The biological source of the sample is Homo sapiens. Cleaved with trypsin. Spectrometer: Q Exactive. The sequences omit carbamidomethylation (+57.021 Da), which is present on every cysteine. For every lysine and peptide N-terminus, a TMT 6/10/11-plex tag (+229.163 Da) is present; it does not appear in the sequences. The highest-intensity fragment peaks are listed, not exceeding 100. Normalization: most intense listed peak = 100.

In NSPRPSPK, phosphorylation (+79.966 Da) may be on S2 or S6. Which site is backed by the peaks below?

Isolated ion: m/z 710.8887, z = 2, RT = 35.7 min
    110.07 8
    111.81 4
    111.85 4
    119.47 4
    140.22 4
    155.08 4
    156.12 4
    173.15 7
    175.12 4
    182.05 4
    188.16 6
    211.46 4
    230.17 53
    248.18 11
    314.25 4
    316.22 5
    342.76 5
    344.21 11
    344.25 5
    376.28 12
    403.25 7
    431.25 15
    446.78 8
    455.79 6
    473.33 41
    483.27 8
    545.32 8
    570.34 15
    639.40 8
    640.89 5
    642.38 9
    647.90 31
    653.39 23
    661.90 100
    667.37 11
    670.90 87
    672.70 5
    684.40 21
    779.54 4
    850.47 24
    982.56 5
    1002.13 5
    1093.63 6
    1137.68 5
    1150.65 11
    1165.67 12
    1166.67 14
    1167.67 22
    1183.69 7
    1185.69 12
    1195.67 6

Site = S6; peptide = NSPRPS[Phospho]PK. On the basis of b(2) at 431.25 and b(4) at 684.40, the site that fits is S6, not S2.

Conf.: 0.99
Identified fragments:
- tag ion, 230.17
- a(1), 316.22
- b(1), 344.21
- y(1), 376.28
- a(2), 403.25
- b(2), 431.25
- y(6)-H3PO4++, 446.78
- y(2), 473.33
- y(4)-H3PO4, 639.40
- p-H3PO4++, 661.90
- b(4)-NH3, 667.37
- b(4), 684.40
- b(6)-H3PO4, 850.47